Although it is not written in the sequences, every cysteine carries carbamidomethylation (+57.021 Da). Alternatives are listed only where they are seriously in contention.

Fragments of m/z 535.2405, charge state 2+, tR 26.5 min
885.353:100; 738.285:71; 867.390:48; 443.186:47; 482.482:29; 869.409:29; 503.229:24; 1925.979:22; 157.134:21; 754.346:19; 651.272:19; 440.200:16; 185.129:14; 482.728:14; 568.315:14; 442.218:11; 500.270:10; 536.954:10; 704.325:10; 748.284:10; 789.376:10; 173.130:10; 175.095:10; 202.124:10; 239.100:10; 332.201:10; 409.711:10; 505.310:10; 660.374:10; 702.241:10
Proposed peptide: ALFSDCNSR
Assignment confidence: 0.90
Modifications: only the fixed ones
Calculated monoisotopic mass: 1068.4658 Da
Backbone bonds with an ion: 2 of 8
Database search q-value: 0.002
From protein: Solute carrier organic anion transporter family member 1C1 (Slco1c1, Q9ERB5)
Taxon: Mus musculus
Neutral mass: 1068.466 Da
Fragment assignments: a2 at 157.134, b2 at 185.129, b3 at 332.201, y6 at 738.285, y7 at 885.353

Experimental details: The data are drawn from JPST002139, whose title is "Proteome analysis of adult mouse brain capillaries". The origin of the sample is Mus musculus. Conditions of this sample: time: adult. Proteins were subjected to digestion with trypsin. Instrument: TripleTOF 5600.